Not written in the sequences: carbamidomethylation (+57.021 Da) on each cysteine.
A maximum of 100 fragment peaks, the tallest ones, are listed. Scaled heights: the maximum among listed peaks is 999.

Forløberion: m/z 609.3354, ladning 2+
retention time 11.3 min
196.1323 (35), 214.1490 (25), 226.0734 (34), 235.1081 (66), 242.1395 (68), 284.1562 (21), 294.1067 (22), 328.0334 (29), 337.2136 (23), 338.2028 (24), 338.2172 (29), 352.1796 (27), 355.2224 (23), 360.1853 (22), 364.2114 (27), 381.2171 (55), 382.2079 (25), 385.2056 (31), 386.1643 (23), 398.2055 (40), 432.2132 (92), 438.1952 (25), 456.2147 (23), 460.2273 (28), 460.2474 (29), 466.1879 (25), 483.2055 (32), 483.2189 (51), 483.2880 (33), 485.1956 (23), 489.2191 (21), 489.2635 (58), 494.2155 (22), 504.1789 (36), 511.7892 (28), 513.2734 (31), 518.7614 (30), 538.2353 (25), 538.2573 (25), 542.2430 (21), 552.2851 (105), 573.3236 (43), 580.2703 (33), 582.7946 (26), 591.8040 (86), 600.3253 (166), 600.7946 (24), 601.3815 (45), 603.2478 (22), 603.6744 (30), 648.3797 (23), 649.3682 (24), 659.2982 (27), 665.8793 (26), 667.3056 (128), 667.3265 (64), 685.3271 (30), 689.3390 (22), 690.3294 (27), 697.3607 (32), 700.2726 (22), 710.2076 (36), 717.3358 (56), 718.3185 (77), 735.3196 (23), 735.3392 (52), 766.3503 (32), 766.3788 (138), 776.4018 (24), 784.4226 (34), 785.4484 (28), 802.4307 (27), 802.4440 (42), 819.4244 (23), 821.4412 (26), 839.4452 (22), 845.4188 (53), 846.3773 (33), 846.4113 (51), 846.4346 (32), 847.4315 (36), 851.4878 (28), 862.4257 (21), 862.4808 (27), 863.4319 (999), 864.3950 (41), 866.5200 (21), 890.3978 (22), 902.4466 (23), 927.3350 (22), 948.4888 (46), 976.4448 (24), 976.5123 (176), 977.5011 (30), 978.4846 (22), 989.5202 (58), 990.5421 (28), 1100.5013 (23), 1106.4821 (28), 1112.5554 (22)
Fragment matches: 863.43 [y8], 976.51 [y9], 600.33 [precursor-H2O^2], 766.38 [y7], 667.31 [y6], 552.29 [y5], 432.21 [y8^2], 381.22 [y3], 845.42 [y8-H2O], 483.22 [PVDGN internal], 846.41 [y8-NH3], 580.27 [PVDGNP internal], 338.20 [b3-NH3], 386.16 [VDGN internal], 819.42 [b8-H2O]
Suggested sequence: QILPVDGNPHK, probability 99%
Mods: none; Formula: C54H88N16O16; Matched intensity: 44%; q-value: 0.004; Organism: Mus musculus; Termini: one end was not made by the enzyme; Order taken from the database: Q1-I2, G7-N8, P9-K11

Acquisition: Biological source: Mus musculus. Sample details: method: nanoLC-MS/MS, timsTOF Pro. Proteolytic enzyme: trypsin.